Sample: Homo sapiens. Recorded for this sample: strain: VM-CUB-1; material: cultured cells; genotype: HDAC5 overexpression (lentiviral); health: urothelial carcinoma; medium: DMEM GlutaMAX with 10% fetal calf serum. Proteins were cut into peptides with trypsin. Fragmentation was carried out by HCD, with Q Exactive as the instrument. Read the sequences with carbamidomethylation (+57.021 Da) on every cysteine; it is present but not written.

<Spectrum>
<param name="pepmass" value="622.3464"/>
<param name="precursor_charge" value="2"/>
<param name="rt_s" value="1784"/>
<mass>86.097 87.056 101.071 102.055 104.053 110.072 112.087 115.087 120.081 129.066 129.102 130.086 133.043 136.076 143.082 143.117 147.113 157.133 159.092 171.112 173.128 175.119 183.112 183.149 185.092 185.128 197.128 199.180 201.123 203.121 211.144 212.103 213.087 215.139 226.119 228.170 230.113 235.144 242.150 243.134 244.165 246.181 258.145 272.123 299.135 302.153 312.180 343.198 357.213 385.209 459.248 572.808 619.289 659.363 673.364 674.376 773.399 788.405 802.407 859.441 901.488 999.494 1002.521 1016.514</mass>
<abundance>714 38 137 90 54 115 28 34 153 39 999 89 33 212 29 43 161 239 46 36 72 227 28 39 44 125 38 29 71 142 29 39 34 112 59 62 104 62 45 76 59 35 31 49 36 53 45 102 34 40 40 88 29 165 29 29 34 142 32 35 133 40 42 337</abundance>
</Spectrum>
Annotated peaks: 175.119 -> y1; 312.180 -> y2; 459.248 -> y3; 659.363 -> y5; 788.405 -> y6; 901.488 -> y7; 1016.514 -> y8; 572.808 -> y9(2+); 228.170 -> b2; 343.198 -> b3; 999.494 -> y8-NH3; 211.144 -> b2-NH3; 357.213 -> KDL internal; 86.097 -> imm. L/I; 102.055 -> imm. E; 110.072 -> imm. H; 112.087 -> imm. R-NH3; 120.081 -> imm. F
Putative peptide: VKDLESLFHR (confidence 99%)
Modifications: none; Theoretical neutral mass: 1242.6721 Da; Precursor mass error: +5.0 ppm; Share of listed intensity explained: 40%; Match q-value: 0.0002; Species: Homo sapiens; Residues whose order the peaks leave open: S6-L7